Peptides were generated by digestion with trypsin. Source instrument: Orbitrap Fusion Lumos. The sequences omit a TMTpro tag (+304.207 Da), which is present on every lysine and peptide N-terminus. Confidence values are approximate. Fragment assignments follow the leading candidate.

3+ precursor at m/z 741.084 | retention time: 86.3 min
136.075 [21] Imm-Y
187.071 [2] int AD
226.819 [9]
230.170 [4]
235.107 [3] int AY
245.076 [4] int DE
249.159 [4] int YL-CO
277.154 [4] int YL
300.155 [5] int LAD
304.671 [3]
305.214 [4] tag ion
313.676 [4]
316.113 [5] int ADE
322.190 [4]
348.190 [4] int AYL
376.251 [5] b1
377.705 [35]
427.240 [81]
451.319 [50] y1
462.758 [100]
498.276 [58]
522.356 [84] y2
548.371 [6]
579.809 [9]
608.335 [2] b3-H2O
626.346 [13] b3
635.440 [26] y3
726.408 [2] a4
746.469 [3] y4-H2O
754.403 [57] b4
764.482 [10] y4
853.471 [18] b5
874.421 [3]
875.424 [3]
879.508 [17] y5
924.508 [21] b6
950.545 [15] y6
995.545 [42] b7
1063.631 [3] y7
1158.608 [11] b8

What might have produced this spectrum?
ASYQVAAYLADEIAK, probability 99%

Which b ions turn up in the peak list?
b1, b3, b4, b5, b6, b7 and b8.

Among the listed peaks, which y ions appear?
y1, y2, y3, y4, y5, y6 and y7.

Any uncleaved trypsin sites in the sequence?
No missed cleavages.